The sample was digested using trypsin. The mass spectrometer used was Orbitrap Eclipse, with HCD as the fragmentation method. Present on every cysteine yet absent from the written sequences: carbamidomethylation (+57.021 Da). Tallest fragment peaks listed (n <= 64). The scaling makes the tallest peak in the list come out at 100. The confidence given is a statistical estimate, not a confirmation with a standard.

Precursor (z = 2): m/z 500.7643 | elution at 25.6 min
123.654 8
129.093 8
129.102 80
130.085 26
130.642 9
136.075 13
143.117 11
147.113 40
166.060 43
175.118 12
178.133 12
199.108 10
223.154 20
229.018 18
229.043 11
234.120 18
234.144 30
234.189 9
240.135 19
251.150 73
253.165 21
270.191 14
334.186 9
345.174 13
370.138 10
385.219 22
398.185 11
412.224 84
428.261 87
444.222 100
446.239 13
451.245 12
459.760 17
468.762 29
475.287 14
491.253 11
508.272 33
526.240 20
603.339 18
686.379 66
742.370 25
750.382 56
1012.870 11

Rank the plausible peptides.
1. LHM[Oxidation]QLQSK [99%]

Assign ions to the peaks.
129.10,y1-H2O
130.09,y1-NH3
147.11,y1
223.15,a2
234.14,y2
251.15,b2
334.19,b3-CH4SO
345.17,y3-NH3
398.19,b3
412.22,y7-CH4SO++
444.22,y7++
468.76,precursor-CH4SO++
475.29,y4
526.24,b4
603.34,y5
686.38,y6-CH4SO
750.38,y6

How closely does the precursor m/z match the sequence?
Calculated m/z 500.7659 implies an error of -3.1 ppm.

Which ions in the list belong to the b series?
b2, b3 and b4.

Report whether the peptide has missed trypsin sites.
Zero.